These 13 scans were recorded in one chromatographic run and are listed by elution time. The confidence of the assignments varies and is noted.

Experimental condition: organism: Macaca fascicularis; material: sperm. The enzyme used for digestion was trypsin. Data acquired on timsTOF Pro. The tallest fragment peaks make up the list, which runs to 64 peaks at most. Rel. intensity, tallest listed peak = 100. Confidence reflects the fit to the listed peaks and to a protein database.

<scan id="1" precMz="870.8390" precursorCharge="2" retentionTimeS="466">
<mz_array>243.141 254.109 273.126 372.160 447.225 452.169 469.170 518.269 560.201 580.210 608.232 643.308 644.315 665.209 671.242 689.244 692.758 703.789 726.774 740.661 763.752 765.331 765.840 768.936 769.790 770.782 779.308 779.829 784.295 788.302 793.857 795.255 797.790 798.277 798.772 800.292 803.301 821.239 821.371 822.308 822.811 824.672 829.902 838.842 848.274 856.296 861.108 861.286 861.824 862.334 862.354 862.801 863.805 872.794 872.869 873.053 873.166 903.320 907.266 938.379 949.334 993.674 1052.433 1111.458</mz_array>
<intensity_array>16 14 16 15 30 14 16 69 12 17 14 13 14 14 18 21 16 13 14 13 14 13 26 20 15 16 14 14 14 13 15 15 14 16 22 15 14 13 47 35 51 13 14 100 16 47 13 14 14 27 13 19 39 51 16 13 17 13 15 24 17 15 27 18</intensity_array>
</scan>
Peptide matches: unassigned

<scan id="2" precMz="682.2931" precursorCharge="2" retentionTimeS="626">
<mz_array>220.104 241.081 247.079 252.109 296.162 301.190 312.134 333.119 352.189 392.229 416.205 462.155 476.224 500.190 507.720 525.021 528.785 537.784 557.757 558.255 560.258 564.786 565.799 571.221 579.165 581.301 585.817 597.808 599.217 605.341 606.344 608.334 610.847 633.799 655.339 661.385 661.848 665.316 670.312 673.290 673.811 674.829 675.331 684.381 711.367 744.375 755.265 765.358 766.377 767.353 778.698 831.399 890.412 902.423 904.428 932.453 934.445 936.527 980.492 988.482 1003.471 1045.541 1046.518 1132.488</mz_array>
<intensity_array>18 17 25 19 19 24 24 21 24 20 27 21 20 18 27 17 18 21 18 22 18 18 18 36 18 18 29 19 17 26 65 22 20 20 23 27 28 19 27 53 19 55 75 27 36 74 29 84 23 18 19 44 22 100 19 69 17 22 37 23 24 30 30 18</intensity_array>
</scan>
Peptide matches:
1. C[Carbamidomethyl]AETHC[Carbamidomethyl]SMLVR 0.50
2. something else 0.50
Peaks accounted for:
| m/z | ion |
|---|---|
| 333.119 | a3 |
| 557.757 | y9-H2O(2+) |
| 558.255 | y9-NH3(2+) |
| 599.217 | b5 |
| 605.341 | y5 |
| 673.290 | p-H2O(2+) |
| 902.423 | y7 |
| 1003.471 | y8 |

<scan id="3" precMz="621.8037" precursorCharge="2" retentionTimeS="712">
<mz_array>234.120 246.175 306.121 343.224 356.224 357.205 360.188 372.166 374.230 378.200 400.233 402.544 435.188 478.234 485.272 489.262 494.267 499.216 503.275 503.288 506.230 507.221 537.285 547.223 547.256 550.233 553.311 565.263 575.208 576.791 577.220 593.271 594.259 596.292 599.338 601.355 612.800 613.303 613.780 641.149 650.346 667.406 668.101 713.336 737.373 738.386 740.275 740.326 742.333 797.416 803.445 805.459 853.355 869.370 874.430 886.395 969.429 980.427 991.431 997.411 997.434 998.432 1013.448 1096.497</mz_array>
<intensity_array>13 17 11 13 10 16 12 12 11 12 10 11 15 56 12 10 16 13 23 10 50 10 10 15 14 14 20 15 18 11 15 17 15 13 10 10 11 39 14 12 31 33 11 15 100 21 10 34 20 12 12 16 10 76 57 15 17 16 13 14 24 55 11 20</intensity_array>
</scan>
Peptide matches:
1. [Glu->pyro-Glu]-ESGLHSFEQVK 0.70
2. something else 0.30
Peaks accounted for:
| m/z | ion |
|---|---|
| 246.175 | y2 |
| 356.224 | y3-H2O |
| 357.205 | y3-NH3 |
| 360.188 | y6-H2O(2+) |
| 372.166 | HSF internal |
| 374.230 | y3 |
| 435.188 | b8(2+) |
| 478.234 | a5 |
| 485.272 | y4-H2O |
| 494.267 | y8(2+) |
| 499.216 | b9(2+) |
| 503.288 | y4 |
| 506.230 | b5 |
| 565.263 | a6 |
| 593.271 | b6 |
| 612.800 | p-H2O(2+) |
| 650.346 | y5 |
| 737.373 | y6 |
| 740.326 | b7 |
| 869.370 | b8 |
| 874.430 | y7 |
| 969.429 | a9 |
| 997.434 | b9 |
| 1096.497 | b10 |

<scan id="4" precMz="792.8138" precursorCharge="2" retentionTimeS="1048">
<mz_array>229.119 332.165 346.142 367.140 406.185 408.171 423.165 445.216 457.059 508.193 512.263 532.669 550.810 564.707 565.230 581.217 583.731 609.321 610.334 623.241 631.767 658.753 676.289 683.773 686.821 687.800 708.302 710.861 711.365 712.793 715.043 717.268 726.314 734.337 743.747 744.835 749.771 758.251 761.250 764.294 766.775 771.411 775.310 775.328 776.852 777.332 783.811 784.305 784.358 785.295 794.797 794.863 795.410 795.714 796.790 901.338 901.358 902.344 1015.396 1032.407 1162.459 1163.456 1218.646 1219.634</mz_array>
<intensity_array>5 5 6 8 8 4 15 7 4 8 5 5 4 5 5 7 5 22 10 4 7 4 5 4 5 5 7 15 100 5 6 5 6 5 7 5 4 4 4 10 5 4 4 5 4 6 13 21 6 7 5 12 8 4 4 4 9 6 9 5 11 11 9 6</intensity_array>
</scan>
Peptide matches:
1. YC[Carbamidomethyl]VFNHNEDAC[Carbamidomethyl]R 0.80
2. something else 0.20
Peaks accounted for:
| m/z | ion |
|---|---|
| 406.185 | y3 |
| 423.165 | b3 |
| 508.193 | y8(2+) |
| 581.217 | b9-H2O(2+) |
| 764.294 | y6 |
| 783.811 | p-H2O(2+) |
| 784.305 | p-NH3(2+) |
| 901.358 | y7 |
| 1015.396 | y8 |
| 1162.459 | y9 |
| 1163.456 | y9 13C |

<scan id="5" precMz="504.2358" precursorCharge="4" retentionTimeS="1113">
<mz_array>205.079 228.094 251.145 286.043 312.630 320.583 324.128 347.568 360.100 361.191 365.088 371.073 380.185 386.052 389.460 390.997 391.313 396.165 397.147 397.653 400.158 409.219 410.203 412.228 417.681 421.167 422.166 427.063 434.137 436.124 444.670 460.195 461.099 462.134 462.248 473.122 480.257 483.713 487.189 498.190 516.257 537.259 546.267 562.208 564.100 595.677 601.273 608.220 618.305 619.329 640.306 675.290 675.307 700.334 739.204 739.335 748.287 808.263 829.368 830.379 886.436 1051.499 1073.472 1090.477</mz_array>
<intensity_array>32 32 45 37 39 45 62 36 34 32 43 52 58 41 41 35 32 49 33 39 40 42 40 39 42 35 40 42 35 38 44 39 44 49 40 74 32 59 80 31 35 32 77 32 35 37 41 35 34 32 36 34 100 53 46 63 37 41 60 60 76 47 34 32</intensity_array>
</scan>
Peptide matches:
1. HLQTYGEHYPLDHFEK 0.30
2. HLQTYGEHYPLEHFDK 0.25
3. something else 0.45
Peaks accounted for for the leading candidate:
| m/z | ion |
|---|---|
| 462.248 | b4-H2O |
| 480.257 | b4 |
| 675.307 | y5 |
| 700.334 | b6 |
| 829.368 | b7 |
| 830.379 | b7 13C |

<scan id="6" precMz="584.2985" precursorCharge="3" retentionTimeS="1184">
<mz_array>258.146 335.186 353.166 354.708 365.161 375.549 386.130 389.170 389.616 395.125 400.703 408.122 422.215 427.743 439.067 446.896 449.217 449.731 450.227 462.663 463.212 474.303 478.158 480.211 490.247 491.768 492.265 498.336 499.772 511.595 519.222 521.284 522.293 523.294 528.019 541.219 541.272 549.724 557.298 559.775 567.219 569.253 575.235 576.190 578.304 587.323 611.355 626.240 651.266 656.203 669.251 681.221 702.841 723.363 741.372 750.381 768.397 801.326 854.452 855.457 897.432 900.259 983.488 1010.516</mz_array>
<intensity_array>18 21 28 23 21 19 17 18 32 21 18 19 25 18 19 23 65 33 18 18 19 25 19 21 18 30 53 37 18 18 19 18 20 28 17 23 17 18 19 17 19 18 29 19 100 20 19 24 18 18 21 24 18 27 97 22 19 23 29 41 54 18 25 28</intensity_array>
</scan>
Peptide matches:
1. HLKPYEEIYGVSSTK 0.90
Matched intensity: 33% | Backbone bonds with an ion: 7 of 14
Peaks accounted for:
| m/z | ion |
|---|---|
| 335.186 | y3 |
| 422.215 | y4 |
| 449.217 | b7(2+) |
| 463.212 | EIYG internal |
| 521.284 | y5 |
| 578.304 | y6 |
| 723.363 | y7-H2O |
| 741.372 | y7 |
| 750.381 | b6-H2O |
| 768.397 | b6 |
| 854.452 | y8 |
| 897.432 | b7 |
| 983.488 | y9 |
| 1010.516 | b8 |

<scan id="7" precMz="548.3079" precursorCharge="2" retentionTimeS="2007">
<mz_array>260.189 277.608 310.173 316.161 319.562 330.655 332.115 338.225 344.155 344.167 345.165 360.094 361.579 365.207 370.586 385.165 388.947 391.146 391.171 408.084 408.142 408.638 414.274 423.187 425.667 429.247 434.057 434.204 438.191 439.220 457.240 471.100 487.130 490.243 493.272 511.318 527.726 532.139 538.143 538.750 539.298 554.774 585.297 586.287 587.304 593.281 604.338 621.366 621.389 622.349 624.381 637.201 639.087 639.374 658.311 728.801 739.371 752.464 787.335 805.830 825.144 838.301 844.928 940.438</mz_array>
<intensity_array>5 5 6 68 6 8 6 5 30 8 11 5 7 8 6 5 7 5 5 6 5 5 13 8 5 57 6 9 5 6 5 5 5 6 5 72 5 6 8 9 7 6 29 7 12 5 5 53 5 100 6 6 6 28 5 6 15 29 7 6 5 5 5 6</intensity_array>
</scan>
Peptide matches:
1. FN[Ammonia-loss]VIQPGPIK 0.70
2. something else 0.30
Peaks accounted for:
| m/z | ion |
|---|---|
| 260.189 | y2 |
| 310.173 | N[Ammonia-loss]VI internal |
| 316.161 | a3 |
| 344.155 | b3 |
| 429.247 | a4 |
| 457.240 | b4 |
| 511.318 | y5 |
| 539.298 | p-H2O(2+) |
| 585.297 | b5 |
| 622.349 | y6-NH3 |
| 639.374 | y6 |
| 739.371 | b7 |
| 752.464 | y7 |

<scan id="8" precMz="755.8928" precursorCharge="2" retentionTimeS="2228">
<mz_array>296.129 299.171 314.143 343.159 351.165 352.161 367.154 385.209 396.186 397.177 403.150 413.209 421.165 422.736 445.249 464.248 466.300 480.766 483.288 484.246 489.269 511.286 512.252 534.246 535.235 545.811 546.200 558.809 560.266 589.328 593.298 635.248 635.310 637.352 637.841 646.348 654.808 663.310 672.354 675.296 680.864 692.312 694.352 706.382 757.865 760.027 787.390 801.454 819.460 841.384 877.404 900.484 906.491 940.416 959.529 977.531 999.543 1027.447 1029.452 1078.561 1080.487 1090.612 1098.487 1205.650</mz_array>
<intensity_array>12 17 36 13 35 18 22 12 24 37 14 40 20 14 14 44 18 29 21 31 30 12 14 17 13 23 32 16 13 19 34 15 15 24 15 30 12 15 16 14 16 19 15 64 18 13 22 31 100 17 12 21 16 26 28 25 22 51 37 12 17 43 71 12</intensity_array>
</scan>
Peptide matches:
1. SAHTPVIISALNSSN 0.99
Matched intensity: 40% | Backbone bonds with an ion: 9 of 14
Peaks accounted for:
| m/z | ion |
|---|---|
| 296.129 | b3 |
| 299.171 | ALN internal |
| 397.177 | b4 |
| 403.150 | y4-H2O |
| 421.165 | y4 |
| 489.269 | b10(2+) |
| 534.246 | y5 |
| 545.811 | b11(2+) |
| 593.298 | b6 |
| 646.348 | b13(2+) |
| 680.864 | b14-H2O(2+) |
| 692.312 | y7 |
| 706.382 | b7 |
| 787.390 | y8-H2O |
| 801.454 | b8-H2O |
| 819.460 | b8 |
| 906.491 | b9 |
| 959.529 | b10-H2O |
| 977.531 | b10 |
| 999.543 | y10-H2O |
| 1090.612 | b11 |

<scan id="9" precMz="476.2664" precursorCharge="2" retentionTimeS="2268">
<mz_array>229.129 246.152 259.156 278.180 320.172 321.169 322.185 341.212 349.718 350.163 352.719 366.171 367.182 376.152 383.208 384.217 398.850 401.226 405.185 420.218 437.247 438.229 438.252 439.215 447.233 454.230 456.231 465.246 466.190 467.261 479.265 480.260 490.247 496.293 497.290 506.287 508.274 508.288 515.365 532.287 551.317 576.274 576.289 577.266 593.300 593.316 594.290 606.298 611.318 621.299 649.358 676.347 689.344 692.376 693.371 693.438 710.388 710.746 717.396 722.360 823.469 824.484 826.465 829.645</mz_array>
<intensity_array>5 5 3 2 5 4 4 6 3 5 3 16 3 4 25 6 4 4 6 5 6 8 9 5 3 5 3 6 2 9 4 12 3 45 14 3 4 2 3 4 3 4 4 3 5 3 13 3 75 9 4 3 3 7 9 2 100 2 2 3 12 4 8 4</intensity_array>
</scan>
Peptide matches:
1. QLVDLHAR 0.99
Matched intensity: 63% | Backbone bonds with an ion: 6 of 7
Peaks accounted for:
| m/z | ion |
|---|---|
| 229.129 | y2-NH3 |
| 246.152 | y2 |
| 322.185 | LHA internal |
| 341.212 | b3 |
| 366.171 | DLH internal |
| 383.208 | y3 |
| 438.229 | b4-H2O |
| 439.215 | b4-NH3 |
| 467.261 | p-H2O(2+) |
| 479.265 | y4-NH3 |
| 496.293 | y4 |
| 551.317 | b5-H2O |
| 593.316 | y5-H2O |
| 594.290 | y5-NH3 |
| 611.318 | y5 |
| 689.344 | b6-NH3 |
| 692.376 | y6-H2O |
| 710.388 | y6 |
| 823.469 | y7 |

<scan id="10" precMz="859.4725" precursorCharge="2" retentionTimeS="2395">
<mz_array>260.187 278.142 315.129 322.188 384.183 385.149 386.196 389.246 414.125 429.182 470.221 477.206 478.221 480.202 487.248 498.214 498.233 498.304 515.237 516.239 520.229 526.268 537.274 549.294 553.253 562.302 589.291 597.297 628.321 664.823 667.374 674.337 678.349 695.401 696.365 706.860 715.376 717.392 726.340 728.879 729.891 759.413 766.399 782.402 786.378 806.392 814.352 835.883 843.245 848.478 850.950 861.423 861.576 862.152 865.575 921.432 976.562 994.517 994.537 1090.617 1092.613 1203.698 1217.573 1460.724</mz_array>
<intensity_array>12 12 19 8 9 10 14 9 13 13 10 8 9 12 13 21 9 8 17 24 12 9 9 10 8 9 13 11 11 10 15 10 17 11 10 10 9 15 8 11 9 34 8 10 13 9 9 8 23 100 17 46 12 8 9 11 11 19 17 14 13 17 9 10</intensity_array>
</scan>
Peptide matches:
1. SLNAEINKPGASYILK 0.90
Matched intensity: 34% | Backbone bonds with an ion: 6 of 15
Peaks accounted for:
| m/z | ion |
|---|---|
| 315.129 | NAE internal |
| 386.196 | b4 |
| 487.248 | a5 |
| 498.214 | b5-NH3 |
| 515.237 | b5 |
| 589.291 | PGASYI internal |
| 628.321 | b6 |
| 664.823 | b13-NH3(2+) |
| 759.413 | y14(2+) |
| 848.478 | y8 |
| 850.950 | p-NH3(2+) |
| 976.562 | y9 |
| 1090.617 | y10 |
| 1203.698 | y11 |

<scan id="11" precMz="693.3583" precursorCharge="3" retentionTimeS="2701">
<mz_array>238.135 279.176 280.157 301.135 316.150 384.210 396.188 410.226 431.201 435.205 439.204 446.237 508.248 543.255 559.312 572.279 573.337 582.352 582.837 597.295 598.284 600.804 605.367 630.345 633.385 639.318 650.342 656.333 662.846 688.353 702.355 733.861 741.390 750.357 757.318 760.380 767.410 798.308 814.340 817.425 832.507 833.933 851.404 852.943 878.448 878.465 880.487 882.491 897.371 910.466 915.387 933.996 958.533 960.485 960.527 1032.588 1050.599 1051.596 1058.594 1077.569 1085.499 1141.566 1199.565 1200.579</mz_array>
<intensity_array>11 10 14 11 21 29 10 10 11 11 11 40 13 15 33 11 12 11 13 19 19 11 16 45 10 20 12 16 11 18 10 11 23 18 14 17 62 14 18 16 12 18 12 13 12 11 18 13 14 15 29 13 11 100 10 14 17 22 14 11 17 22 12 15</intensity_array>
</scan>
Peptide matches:
1. QT[Dehydrated]ISNAC[Carbamidomethyl]GTIGLIHAIANNK 0.70
2. QTIS[Dehydrated]NAC[Carbamidomethyl]GTIGLIHAIANNK 0.15
3. something else 0.15
Peaks accounted for for the leading candidate:
| m/z | ion |
|---|---|
| 280.157 | y5(2+) |
| 384.210 | y7(2+) |
| 446.237 | y4 |
| 508.248 | b5-H2O |
| 559.312 | y5 |
| 582.352 | y11(2+) |
| 597.295 | b6 |
| 630.345 | y6 |
| 741.390 | y14(2+) |
| 757.318 | b7 |
| 760.380 | b15(2+) |
| 767.410 | y7 |
| 814.340 | b8 |
| 833.933 | y16(2+) |
| 880.487 | y8 |
| 897.371 | b9-H2O |
| 915.387 | b9 |
| 933.996 | y18(2+) |
| 1050.599 | y10 |
| 1051.596 | y10 13C |
| 1085.499 | b11 |

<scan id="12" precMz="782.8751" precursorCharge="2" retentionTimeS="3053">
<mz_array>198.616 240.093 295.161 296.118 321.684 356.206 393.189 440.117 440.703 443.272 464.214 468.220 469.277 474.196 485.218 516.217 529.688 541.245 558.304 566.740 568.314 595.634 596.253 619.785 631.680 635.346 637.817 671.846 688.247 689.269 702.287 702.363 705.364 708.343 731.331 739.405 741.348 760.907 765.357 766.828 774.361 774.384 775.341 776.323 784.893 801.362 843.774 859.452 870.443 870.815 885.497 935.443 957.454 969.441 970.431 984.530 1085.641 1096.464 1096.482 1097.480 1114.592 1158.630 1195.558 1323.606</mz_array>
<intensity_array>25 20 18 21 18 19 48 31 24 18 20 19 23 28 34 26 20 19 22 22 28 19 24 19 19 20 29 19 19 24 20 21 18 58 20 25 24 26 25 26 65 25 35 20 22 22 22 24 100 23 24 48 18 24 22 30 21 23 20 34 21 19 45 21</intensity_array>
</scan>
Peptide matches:
1. LQQVEQMMLASMR 0.40
2. something else 0.60
Peaks accounted for:
| m/z | ion |
|---|---|
| 393.189 | y3 |
| 469.277 | b4 |
| 708.343 | y6 |
| 774.361 | p-NH3(2+) |
| 970.431 | b8-H2O |
| 1096.482 | y9 |
| 1195.558 | y10 |
| 1323.606 | y11 |

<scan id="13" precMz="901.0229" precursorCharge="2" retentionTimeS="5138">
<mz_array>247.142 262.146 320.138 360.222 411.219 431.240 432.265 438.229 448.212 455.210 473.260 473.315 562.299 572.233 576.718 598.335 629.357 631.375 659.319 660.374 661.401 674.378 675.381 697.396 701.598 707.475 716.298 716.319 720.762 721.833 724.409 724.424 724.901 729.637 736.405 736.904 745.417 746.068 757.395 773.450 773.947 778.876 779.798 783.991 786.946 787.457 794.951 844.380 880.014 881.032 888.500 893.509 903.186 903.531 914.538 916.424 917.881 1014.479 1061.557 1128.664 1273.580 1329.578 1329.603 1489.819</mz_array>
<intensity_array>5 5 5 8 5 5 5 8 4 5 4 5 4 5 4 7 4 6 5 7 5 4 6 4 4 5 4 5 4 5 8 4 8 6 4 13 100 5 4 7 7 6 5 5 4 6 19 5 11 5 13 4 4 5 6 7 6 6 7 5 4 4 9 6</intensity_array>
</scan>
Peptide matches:
1. LVVPYGLK[Carbamyl]TLLEGISR 0.85
2. something else 0.15
Matched intensity: 39% | Backbone bonds with an ion: 8 of 15
Peaks accounted for:
| m/z | ion |
|---|---|
| 262.146 | y2 |
| 432.265 | y4 |
| 629.357 | b6 |
| 674.378 | y6 |
| 724.424 | b7-H2O |
| 736.405 | y13-H2O(2+) |
| 736.904 | y13-NH3(2+) |
| 745.417 | y13(2+) |
| 787.457 | y7 |
| 794.951 | y14(2+) |
| 888.500 | y8 |
| 1489.819 | y13 |